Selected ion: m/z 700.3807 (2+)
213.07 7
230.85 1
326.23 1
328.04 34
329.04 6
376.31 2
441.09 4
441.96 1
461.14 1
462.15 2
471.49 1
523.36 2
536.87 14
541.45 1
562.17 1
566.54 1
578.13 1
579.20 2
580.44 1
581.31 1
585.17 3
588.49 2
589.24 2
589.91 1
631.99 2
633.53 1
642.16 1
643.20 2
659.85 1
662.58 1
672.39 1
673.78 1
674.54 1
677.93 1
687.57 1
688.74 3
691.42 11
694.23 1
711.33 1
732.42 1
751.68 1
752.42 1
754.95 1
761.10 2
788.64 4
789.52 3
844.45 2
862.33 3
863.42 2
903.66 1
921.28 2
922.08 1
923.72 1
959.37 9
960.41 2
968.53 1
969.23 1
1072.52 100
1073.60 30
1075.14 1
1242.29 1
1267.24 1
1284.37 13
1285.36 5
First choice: [TMT6plex]-VIVDTSDLPDP
How sure: secure
Mods: a TMT 6/10/11-plex tag on the N-terminus; Backbone bonds with an ion: 4 of 10; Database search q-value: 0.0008
Fragment assignments: y2-H2O+ = 213.07 | y3+ = 328.04 | y4+ = 441.09 | y4+ isotope = 441.96 | b3-H2O+ = 523.36 | parent-H2O++ = 691.42 | b6+ = 844.45 | b7+ = 959.37 | b7+ isotope = 960.41 | b8+ = 1072.52 | b8+ isotope = 1073.60 | b10+ = 1284.37 | b10+ isotope = 1285.36

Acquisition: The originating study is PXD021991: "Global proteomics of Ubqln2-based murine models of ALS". Species in the dataset: Homo sapiens and Mus musculus. Sample conditions: material: hippocampus; tmt channels: Ubqln2 knockout and wild type littermates mixed; method: TMT10-plex SPS-MS3, Orbitrap Fusion; fraction: 10. Peptides were produced with trypsin as the protease. Fragmentation used: CID. MS2 resolution: low (0.5 m/z tolerance).